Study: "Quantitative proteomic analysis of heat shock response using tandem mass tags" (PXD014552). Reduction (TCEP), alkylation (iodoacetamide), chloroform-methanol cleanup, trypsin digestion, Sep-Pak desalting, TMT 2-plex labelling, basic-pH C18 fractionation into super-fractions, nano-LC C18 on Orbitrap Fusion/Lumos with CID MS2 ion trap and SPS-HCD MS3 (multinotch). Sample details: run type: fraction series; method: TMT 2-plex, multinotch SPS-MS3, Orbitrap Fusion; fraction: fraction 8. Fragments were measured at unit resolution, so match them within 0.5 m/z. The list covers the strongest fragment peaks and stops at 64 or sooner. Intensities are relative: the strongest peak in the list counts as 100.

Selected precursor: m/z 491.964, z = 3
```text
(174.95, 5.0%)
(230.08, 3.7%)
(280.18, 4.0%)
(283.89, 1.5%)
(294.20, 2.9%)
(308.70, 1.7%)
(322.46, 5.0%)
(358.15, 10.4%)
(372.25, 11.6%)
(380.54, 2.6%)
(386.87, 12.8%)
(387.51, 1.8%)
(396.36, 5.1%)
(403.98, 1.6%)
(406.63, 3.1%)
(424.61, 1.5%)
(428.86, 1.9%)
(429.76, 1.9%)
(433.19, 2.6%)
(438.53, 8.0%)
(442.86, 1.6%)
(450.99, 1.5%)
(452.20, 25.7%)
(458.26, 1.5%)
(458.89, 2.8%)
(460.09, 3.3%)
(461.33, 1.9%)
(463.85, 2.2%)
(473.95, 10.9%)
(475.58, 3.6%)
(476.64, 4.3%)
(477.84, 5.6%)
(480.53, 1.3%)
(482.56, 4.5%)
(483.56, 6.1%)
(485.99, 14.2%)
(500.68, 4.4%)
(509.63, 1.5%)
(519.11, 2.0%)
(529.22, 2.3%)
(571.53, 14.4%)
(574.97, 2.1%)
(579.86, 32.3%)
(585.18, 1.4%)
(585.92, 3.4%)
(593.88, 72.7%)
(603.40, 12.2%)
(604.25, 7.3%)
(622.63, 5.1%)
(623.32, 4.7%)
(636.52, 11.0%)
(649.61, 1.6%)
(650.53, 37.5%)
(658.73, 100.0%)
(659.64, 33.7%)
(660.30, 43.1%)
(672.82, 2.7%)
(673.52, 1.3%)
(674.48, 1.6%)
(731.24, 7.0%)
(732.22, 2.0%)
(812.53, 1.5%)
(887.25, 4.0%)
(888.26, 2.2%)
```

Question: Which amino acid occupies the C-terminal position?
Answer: Arginine, symbol R.

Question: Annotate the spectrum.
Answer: 174.95 y1 +R | 473.95 y3 +WI | 731.24 y5 +C[+57.0215]P | 887.25 y7 +GV | 294.20 b1²⁺ +[+229.1629]-K[+229.1629] | 372.25 b3²⁺ +GV | 452.20 b4²⁺ +C[+57.0215] | 500.68 b5²⁺ +P | 593.88 b6²⁺ +W | 650.53 b7²⁺ +I | 485.99 prec-H2O³⁺ | 732.22 y5+i | 888.26 y7+i

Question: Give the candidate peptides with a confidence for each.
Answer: [+229.1629]-K[+229.1629]GVC[+57.0215]PWIR
Confidence: confident

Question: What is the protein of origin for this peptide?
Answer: WD repeat-containing protein JIP5 (JIP5, Q06214), residues 80 to 87.

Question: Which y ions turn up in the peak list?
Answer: y1, y3, y5 and y7.